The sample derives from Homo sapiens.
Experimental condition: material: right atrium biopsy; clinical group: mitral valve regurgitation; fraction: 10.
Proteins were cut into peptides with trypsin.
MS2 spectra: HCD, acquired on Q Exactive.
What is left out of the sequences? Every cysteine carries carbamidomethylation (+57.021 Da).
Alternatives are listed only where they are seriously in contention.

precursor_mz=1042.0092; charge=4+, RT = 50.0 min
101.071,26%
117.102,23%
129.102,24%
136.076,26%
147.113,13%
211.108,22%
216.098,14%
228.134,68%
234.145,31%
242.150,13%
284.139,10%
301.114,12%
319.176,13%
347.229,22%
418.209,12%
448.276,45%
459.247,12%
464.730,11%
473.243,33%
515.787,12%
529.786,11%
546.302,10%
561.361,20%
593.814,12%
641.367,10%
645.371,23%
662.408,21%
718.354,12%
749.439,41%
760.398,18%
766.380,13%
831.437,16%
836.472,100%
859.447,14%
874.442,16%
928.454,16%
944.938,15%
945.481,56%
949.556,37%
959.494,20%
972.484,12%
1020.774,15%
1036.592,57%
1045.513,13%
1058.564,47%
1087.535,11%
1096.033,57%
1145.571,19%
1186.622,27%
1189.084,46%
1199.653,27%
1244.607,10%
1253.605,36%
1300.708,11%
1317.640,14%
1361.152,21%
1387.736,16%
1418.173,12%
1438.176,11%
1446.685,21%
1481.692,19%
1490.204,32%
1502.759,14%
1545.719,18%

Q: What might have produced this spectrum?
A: VQW(kyn)KVDNALQSGNSQESVTEQDSKDSTYSLSSTLTLSK - high

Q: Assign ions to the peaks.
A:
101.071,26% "imm Q"
117.102,23% "?"
129.102,24% "y1-H2O"
136.076,26% "imm Y"
147.113,13% "y1"
211.108,22% "b2-NH3"
216.098,14% "int QS"
228.134,68% "b2"
234.145,31% "y2"
242.150,13% "int LQ"
284.139,10% "?"
301.114,12% "int DNA"
319.176,13% "int W(kyn)K"
347.229,22% "y3"
418.209,12% "b3"
448.276,45% "y4"
459.247,12% "?"
464.730,11% "b8-NH3 2+"
473.243,33% "b8 2+"
515.787,12% "?"
529.786,11% "b9 2+"
546.302,10% "b4"
561.361,20% "y5"
593.814,12% "b10 2+"
641.367,10% "?"
645.371,23% "b5"
662.408,21% "y6"
718.354,12% "?"
749.439,41% "y7"
760.398,18% "b6"
766.380,13% "b14 2+"
831.437,16% "?"
836.472,100% "y8"
859.447,14% "y16 2+"
874.442,16% "b7"
928.454,16% "b8-NH3"
944.938,15% "?"
945.481,56% "b8"
949.556,37% "y9"
959.494,20% "?"
972.484,12% "y18-NH3 2+"
1020.774,15% "?"
1036.592,57% "y10"
1045.513,13% "y19 2+"
1058.564,47% "b9"
1087.535,11% "?"
1096.033,57% "y20 2+"
1145.571,19% "y21 2+"
1186.622,27% "b10"
1189.084,46% "y22 2+"
1199.653,27% "y11"
1244.607,10% "y23-H2O 2+"
1253.605,36% "y23 2+"
1300.708,11% "y12"
1317.640,14% "y24 2+"
1361.152,21% "y25 2+"
1387.736,16% "y13"
1418.173,12% "y26 2+"
1438.176,11% "y27-NH3 2+"
1446.685,21% "y27 2+"
1481.692,19% "y28-NH3 2+"
1490.204,32% "y28 2+"
1502.759,14% "y14"
1545.719,18% "y29-NH3 2+"

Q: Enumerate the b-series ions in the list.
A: b2, b3, b4, b5, b6, b7, b8, b9, b10 and b14.

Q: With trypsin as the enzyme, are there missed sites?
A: No cut occurred after K4 and K24, so the count is 2.